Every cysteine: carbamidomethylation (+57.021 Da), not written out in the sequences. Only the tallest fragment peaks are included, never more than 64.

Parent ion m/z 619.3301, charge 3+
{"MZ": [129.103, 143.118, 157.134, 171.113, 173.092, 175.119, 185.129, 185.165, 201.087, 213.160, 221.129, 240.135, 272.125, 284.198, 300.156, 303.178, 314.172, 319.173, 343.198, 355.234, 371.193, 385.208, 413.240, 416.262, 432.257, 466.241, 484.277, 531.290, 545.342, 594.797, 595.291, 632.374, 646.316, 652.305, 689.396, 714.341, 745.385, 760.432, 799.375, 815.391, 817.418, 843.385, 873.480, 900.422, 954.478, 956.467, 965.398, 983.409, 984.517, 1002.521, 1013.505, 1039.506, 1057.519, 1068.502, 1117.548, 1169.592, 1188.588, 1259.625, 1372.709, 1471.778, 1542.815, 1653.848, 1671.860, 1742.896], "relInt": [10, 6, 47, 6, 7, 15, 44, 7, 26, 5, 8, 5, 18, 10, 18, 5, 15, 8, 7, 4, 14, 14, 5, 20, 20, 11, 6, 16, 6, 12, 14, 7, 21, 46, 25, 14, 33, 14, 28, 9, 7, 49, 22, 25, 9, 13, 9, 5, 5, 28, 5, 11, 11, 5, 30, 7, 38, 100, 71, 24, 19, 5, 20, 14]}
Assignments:
y1	175.119
y2	303.178
y3	416.262
y4	531.290
y5	646.316
y6	745.385
y7	873.480
y8	1002.521
y9	1117.548
y10	1188.588
y10(2+)	594.797
y11	1259.625
y12	1372.709
y13	1471.778
y14	1542.815
y15	1671.860
y16	1742.896
b2	185.129
b3	314.172
b4	385.208
b5	484.277
y8-H2O	984.517
y15-H2O	1653.848
a2	157.134
int AV-CO	143.118
int AV	171.113
int AE-CO	173.092
int VI-CO	185.165
int AE	201.087
int VI	213.160
int AEA	272.125
int AVI	284.198
int EAV	300.156
int KVD	343.198
int AVIA	355.234
int AEAV	371.193
int EAVI	413.240
Ranked matches:
- LAEAVIAADEKVDDLQR, probability 0.99
Chemical formula: C79H134N22O29 | Precursor mass error: -0.1 ppm | Share of listed intensity explained: 67% | Bonds covered: 16 of 16 | Taxon: Streptomyces rimosus | Order taken from the database: none

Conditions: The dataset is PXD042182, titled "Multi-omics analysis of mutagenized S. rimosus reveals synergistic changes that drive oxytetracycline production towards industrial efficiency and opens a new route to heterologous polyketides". The sample was sourced from Streptomyces rimosus subsp. rimosus. The sample: material: cells. Cleaved with trypsin. The experiment used Q Exactive HF as its mass spectrometer. Processing: isotope clusters collapsed and converted to charge 1; other peaks left as measured.